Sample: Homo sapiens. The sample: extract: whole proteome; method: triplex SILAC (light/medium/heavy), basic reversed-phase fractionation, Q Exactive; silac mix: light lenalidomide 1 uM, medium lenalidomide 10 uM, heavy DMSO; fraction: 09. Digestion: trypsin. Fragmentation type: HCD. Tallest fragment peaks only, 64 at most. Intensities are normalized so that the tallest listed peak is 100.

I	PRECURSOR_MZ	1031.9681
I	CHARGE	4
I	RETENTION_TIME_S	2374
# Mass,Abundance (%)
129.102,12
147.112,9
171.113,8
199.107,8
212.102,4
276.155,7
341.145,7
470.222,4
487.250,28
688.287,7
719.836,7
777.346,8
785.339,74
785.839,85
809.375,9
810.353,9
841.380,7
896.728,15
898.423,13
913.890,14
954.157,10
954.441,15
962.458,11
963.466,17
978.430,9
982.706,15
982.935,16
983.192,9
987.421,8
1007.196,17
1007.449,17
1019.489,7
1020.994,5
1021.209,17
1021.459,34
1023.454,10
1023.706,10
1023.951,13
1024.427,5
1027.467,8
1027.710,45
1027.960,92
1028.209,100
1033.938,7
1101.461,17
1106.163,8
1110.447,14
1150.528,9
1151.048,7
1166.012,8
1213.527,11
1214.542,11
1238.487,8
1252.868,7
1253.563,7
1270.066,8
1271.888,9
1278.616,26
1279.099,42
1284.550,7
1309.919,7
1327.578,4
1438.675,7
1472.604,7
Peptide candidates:
* TPNGPNIDKKEEDLEDKNNFGAEPPHQNGEC(+57.02)YPNEK, 90%
Modifications: carbamidomethylation on C31
Molecular formula: C174H262N50O65S
Theoretical neutral mass: 4123.8454 Da
Cleavages seen: 16 of 35
Organism: Homo sapiens
Precursor neutral mass: 4123.843 Da
Stretches of unproven order: T1-P2, N3-D8, K9-D13, L14-D16, G21-E23, H26-Q27, N28-E30, C31-Y32, P33-N34
Fragment ions:
y1-H2O 129.102
y1 147.112
a2 171.113
b2 199.107
y2 276.155
internal PNE 341.145
y4-NH3 470.222
y4 487.250
y11²⁺ 688.287
b13²⁺ 719.836
y20³⁺ 777.346
y13²⁺ 785.339
y13²⁺ M+1 785.839
b8 809.375
y6 810.353
b16²⁺ 898.423
y16²⁺ 913.890
b17²⁺ 962.458
y17-H2O²⁺ 978.430
y17²⁺ 987.421
b18²⁺ 1019.489
prec-H2O⁴⁺ 1027.467
prec-NH3⁴⁺ 1027.710
prec-NH3⁴⁺ M+1 1027.960
prec-NH3⁴⁺ M+2 1028.209
y19²⁺ 1101.461
y28³⁺ 1106.163
y9 1110.447
b32³⁺ 1213.527
b23-NH3²⁺ 1270.066
b13 1438.675
y12 1472.604